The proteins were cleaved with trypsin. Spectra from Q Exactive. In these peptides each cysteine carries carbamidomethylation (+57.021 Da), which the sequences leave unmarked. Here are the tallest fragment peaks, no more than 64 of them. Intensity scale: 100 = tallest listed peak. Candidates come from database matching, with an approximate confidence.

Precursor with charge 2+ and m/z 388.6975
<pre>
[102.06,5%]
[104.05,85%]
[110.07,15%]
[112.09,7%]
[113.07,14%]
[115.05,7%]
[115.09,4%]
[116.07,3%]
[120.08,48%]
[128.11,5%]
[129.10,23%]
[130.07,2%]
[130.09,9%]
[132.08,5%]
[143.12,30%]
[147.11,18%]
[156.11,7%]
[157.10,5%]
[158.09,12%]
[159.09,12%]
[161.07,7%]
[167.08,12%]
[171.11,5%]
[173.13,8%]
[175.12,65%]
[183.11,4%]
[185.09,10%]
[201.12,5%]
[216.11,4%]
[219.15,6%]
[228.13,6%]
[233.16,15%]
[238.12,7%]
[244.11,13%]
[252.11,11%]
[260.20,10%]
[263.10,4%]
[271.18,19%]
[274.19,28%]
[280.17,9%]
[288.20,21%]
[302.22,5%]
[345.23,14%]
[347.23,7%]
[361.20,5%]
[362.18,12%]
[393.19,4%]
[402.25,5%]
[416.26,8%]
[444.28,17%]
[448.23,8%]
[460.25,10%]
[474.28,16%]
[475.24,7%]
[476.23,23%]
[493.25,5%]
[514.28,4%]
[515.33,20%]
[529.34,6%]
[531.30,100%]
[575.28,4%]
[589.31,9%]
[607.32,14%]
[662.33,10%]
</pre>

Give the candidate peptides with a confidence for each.
GGMGWLR 0.98

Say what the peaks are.
104.05 (immonium M), 112.09 (immonium R-NH3), 115.05 (b2), 158.09 (y1-NH3), 159.09 (immonium W), 175.12 (y1), 271.18 (y2-NH3), 288.20 (y2), 474.28 (y3), 514.28 (y4-NH3), 531.30 (y4)